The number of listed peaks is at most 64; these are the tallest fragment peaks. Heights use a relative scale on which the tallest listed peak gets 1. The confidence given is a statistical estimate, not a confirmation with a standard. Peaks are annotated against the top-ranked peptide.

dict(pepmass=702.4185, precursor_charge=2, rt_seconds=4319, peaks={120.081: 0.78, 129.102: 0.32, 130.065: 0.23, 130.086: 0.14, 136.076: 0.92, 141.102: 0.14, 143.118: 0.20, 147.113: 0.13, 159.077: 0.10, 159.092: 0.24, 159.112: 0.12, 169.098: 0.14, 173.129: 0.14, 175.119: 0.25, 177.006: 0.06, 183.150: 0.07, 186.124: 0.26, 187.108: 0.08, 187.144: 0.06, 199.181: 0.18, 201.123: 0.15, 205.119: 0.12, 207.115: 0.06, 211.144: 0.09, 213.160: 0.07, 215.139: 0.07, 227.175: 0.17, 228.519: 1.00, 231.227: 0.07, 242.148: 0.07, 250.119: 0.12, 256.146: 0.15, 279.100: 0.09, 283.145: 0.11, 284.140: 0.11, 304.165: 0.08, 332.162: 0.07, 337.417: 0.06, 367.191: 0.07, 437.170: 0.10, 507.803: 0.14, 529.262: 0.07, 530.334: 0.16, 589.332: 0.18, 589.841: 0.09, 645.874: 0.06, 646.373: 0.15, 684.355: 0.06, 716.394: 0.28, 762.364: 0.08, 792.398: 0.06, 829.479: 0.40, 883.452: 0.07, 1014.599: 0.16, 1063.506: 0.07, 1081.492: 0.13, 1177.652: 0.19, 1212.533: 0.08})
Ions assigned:
  175.119 y1 +R
  304.165 y2 +E
  530.334 y4 +LI
  716.394 y6 +AD
  829.479 y7 +L
  1014.599 y8 +K(cam)
  507.803 y8²⁺
  1177.652 y9 +Y
  589.332 y9²⁺
  645.874 y10²⁺ +L
  227.175 b2 +LL
  199.181 a2
  136.076 imm(Y)
ID: LLYK(cam)LADLIER
Conf.: very likely, 90%
Modified residues: carbamidomethylation on K4
Calculated monoisotopic mass: 1402.8184 Da
Precursor error: +2.9 ppm
Explained intensity: 32%
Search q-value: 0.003
Protein's organism: Homo sapiens

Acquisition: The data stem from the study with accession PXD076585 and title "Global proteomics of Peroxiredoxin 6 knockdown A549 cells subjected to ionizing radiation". This sample is of Homo sapiens origin. Conditions of this sample: strain: A549; material: cells. The digest was prepared with trypsin. Precursors were fragmented using HCD; instrument: Orbitrap Exploris 480.